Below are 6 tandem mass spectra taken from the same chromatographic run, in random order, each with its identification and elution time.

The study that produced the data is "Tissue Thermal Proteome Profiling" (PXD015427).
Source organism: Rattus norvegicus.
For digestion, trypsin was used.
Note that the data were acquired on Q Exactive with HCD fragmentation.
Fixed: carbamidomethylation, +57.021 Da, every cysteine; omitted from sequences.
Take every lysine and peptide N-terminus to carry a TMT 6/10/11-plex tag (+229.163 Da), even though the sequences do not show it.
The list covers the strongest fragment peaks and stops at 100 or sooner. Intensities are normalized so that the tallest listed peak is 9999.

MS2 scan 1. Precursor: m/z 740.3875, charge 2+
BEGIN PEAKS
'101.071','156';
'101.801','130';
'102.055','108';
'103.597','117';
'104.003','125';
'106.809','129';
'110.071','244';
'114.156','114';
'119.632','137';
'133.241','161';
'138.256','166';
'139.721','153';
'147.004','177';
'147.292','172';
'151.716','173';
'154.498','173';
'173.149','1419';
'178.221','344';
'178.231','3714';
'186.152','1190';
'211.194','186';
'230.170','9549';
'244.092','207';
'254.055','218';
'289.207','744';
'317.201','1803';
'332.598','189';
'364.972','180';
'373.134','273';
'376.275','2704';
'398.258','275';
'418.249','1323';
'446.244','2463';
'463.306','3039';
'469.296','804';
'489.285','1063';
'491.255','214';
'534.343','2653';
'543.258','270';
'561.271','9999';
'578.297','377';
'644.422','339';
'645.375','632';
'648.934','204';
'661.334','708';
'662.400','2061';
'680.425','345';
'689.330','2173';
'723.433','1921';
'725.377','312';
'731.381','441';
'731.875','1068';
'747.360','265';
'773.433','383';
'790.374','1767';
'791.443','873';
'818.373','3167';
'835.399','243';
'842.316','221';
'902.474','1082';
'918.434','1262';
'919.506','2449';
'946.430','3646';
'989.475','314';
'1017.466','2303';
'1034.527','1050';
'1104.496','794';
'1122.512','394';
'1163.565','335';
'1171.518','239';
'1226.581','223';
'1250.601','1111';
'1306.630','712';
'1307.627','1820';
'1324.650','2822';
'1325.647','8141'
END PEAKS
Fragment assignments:
376.275	y1
463.306	y2
534.343	y3
662.400	y4
791.443	y5
919.506	y6
1034.527	y7
1163.565	y8
317.201	b1
446.244	b2
561.271	b3
689.330	b4
818.373	b5
946.430	b6
1017.466	b7
1104.496	b8
645.375	y4-NH3
773.433	y5-H2O
902.474	y6-NH3
543.258	b3-H2O
289.207	a1
418.249	a2
661.334	a4
790.374	a5
918.434	a6
989.475	a7
731.381	precursor-H2O 2+
731.875	precursor-NH3 2+
244.092	int DQ
373.134	int EDQ
101.071	immonium Q
102.055	immonium E
230.170	cleaved tag
Peptide: SEDQEQASK
Confidence: very strong, 99%
RT (min): 16.7

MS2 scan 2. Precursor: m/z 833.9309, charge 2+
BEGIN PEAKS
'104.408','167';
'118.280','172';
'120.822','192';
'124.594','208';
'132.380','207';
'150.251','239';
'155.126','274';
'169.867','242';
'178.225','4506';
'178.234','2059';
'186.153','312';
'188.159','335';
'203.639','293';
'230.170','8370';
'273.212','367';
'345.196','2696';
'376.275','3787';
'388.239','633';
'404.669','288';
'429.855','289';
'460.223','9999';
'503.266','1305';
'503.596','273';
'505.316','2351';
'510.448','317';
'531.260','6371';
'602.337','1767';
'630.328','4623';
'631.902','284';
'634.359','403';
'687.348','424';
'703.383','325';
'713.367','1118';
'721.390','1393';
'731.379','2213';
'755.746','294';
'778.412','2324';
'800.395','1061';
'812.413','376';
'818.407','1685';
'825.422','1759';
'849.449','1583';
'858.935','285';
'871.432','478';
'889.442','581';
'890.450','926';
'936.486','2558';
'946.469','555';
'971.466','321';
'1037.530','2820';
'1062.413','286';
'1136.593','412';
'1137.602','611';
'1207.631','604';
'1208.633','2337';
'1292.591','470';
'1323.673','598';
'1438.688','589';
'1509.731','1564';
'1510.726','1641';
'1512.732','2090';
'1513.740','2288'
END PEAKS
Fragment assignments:
376.275	y1
505.316	y2
634.359	y3
721.390	y4
778.412	y5
849.449	y6
936.486	y7
1037.530	y8
1136.593	y9
1207.631	y10
345.196	b1
460.223	b2
531.260	b3
630.328	b4
731.379	b5
818.407	b6
889.442	b7
946.469	b8
703.383	y4-H2O
713.367	b5-H2O
800.395	b6-H2O
871.432	b7-H2O
503.266	a3
602.337	a4
825.422	precursor-NH3 2+
230.170	cleaved tag
Peptide: DDAVTSAGSEEK
Confidence: very strong, 99%
RT (min): 23.2

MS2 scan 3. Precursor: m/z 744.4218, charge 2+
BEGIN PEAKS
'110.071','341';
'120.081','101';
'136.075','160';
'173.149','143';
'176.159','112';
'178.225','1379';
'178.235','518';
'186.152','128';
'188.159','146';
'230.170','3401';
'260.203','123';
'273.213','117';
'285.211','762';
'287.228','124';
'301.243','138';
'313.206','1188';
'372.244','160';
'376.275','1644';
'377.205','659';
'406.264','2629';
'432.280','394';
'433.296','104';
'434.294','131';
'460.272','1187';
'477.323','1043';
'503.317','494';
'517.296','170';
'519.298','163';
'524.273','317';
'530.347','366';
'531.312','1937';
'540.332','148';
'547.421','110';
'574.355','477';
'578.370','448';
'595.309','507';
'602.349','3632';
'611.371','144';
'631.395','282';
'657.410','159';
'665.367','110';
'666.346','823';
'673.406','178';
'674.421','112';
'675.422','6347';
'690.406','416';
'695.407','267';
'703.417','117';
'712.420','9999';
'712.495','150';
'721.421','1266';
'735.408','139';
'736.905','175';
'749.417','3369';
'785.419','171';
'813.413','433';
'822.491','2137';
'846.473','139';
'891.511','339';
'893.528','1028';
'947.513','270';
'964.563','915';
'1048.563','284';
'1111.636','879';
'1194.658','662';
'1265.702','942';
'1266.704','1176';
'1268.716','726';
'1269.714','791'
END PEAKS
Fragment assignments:
376.275	y1
477.323	y2
578.370	y3
675.422	y4
822.491	y5
893.528	y6
964.563	y7
1111.636	y8
377.205	b1
524.273	b2
595.309	b3
666.346	b4
813.413	b5
657.410	y4-H2O
460.272	b2-CH4SO
531.312	b3-CH4SO
602.349	b4-CH4SO
749.417	b5-CH4SO
846.473	b6-CH4SO
947.513	b7-CH4SO
1048.563	b8-CH4SO
785.419	a5
712.420	precursor-CH4SO 2+
735.408	precursor-H2O 2+
120.081	immonium F
230.170	cleaved tag
Peptide: M(+15.99)FAAFPTTK
Confidence: very strong, 99%
RT (min): 45.1

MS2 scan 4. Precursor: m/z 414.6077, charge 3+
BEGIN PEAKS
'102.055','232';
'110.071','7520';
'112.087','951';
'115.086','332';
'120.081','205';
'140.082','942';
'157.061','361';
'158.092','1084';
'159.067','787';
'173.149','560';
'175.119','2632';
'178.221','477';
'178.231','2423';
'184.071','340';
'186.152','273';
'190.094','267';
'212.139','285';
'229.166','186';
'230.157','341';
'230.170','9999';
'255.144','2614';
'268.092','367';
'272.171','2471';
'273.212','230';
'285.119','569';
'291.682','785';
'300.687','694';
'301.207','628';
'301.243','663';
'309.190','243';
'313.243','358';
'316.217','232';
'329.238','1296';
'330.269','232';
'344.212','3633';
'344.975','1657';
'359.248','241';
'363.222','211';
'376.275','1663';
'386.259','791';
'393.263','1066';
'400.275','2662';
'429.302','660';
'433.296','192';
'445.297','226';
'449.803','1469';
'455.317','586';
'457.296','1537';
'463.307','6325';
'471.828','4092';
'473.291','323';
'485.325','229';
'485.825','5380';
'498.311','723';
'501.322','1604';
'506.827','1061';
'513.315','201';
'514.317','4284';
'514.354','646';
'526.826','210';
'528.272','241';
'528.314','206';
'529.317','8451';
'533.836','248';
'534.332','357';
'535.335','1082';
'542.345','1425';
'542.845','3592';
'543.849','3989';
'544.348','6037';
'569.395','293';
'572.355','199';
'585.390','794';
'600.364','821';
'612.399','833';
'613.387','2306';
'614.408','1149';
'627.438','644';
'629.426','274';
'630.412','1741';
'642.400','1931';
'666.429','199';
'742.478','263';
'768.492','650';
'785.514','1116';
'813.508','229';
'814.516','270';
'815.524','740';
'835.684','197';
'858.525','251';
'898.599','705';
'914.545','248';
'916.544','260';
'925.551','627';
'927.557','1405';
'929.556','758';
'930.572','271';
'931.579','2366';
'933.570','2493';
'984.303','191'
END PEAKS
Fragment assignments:
175.119	y1
272.171	y2
629.426	y3
785.514	y5
393.263	y5 2+
898.599	y6
449.803	y6 2+
344.212	b1
457.296	b2
514.317	b3
613.387	b4
485.825	b5 2+
158.092	y1-NH3
255.144	y2-NH3
612.399	y3-NH3
768.492	y5-NH3
316.217	a1
429.302	a2
585.390	a4
514.354	int GVK
627.438	int LGVK
112.087	immonium R-NH3
230.170	cleaved tag
Peptide: NLGVKPR
Confidence: very strong, 99%
RT (min): 24.9

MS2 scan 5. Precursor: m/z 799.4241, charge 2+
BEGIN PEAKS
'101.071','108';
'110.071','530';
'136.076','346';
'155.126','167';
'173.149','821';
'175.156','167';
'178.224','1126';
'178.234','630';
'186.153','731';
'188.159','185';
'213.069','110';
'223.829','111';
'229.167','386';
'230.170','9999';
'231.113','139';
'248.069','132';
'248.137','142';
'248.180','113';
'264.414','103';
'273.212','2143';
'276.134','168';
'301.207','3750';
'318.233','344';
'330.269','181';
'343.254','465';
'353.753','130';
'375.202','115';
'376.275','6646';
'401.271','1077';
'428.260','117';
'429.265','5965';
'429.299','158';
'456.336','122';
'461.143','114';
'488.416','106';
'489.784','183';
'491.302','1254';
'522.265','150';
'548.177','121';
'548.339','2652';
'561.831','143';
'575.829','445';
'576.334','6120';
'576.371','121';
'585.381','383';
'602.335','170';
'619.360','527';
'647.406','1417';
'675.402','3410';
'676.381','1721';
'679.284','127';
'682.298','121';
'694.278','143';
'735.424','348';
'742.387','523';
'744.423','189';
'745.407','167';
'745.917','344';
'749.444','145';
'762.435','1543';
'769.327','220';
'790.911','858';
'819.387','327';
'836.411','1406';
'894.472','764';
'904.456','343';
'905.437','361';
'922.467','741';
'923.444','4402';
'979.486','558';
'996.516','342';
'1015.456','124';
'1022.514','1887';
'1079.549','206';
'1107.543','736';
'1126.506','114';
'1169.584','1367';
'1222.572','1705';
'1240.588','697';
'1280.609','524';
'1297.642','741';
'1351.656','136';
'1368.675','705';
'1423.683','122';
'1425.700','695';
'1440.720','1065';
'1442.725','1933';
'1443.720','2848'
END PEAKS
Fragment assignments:
376.275	y1
491.302	y2
619.360	y3
676.381	y4
836.411	y5
923.444	y6
1022.514	y7
1169.584	y8
1297.642	y9
301.207	b1
429.265	b2
576.334	b3
675.402	b4
762.435	b5
922.467	b6
979.486	b7
1107.543	b8
1222.572	b9
602.335	y3-NH3
819.387	y5-NH3
1280.609	y9-NH3
744.423	b5-H2O
745.407	b5-NH3
904.456	b6-H2O
905.437	b6-NH3
273.212	a1
401.271	a2
548.339	a3
647.406	a4
894.472	a6
1079.549	a8
790.911	precursor-NH3 2+
248.069	int SC
248.137	int QF-CO
276.134	int QF
375.202	int QFV
461.143	int CGQD
101.071	immonium Q
230.170	cleaved tag
Peptide: AQFVSCGQDK
Confidence: very strong, 99%
RT (min): 30.2

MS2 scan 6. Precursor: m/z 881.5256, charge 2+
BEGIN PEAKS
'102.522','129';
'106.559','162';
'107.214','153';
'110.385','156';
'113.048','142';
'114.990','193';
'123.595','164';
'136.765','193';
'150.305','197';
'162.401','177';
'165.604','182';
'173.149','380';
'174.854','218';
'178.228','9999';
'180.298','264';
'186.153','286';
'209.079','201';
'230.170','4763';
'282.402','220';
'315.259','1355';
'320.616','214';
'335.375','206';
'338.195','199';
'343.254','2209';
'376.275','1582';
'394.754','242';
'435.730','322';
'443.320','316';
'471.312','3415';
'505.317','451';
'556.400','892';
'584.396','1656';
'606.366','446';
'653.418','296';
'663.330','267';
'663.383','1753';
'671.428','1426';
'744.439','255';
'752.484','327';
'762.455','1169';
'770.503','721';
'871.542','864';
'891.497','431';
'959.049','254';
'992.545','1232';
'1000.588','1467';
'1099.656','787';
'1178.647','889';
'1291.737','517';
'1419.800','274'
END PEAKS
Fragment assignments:
376.275	y1
505.317	y2
606.366	y3
663.383	y4
762.455	y5
891.497	y6
992.545	y7
1178.647	y9
1291.737	y10
1419.800	y11
343.254	b1
471.312	b2
584.396	b3
671.428	b4
770.503	b5
871.542	b6
1000.588	b7
1099.656	b8
744.439	y5-H2O
653.418	b4-H2O
752.484	b5-H2O
315.259	a1
443.320	a2
556.400	a3
230.170	cleaved tag
Peptide: LQLSVTEVGTEK
Confidence: very strong, 99%
RT (min): 48.3